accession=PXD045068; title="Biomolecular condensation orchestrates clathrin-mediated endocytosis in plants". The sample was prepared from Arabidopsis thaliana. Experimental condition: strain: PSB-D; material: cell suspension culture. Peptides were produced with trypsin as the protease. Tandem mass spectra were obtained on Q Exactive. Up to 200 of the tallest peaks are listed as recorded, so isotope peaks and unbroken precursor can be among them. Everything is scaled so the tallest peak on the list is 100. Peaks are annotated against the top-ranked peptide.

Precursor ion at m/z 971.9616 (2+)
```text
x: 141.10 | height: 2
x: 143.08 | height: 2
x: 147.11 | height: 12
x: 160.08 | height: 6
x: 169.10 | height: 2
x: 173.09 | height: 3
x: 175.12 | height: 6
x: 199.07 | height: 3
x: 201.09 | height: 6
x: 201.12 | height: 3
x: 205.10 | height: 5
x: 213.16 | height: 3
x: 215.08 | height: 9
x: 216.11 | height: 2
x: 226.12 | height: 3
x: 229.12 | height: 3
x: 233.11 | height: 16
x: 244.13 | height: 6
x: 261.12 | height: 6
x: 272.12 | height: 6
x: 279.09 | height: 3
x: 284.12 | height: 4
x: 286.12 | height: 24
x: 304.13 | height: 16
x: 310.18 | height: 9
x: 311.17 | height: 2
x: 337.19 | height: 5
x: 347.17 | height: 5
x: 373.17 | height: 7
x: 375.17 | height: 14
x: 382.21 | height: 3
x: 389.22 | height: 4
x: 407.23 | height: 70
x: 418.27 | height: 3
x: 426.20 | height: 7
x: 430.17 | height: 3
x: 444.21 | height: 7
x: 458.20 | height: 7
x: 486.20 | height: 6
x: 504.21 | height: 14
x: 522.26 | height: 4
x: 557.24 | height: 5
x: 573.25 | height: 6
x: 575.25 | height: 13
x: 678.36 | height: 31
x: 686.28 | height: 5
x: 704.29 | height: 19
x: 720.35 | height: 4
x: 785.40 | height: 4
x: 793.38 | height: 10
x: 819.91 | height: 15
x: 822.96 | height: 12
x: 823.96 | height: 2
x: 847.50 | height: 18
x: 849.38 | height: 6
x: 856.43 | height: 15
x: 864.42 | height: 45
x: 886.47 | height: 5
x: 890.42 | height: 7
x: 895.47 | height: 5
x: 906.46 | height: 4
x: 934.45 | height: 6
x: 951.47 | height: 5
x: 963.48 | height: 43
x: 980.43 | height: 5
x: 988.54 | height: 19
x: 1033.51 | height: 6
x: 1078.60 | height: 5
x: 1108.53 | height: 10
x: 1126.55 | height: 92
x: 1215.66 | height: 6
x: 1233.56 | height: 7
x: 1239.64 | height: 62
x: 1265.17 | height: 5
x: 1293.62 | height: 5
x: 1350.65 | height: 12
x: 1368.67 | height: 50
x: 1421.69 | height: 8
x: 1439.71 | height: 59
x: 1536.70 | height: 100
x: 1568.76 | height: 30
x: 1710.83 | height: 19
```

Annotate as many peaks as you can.
int AA 143.08, y1 147.11, int TA 173.09, int AE 201.09, a2 205.10, b2-H2O 215.08, int TAA-H2O 226.12, int TAA 244.13, int PY 261.12, int AAE 272.12, b3-H2O 286.12, b3 304.13, y2 310.18, a4 347.17, int TAAE 373.17, b4 375.17, y3 407.23, int ADRD 458.20, b5-H2O 486.20, b5 504.21, y4 522.26, b6-H2O 557.24, b6 575.25, y5 678.36, b7-H2O 686.28, b7 704.29, y6 793.38, y7 864.42, y8 963.48, b9 980.43, y9-H2O 1108.53, y9 1126.55, y10 1239.64, y11-H2O 1350.65, y11 1368.67, b13 1421.69, y12 1439.71, b14 1536.70, y13 1568.76, y15 1710.83

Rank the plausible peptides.
MTAAEAEIYVADRDPYK
Estimated confidence: 0.99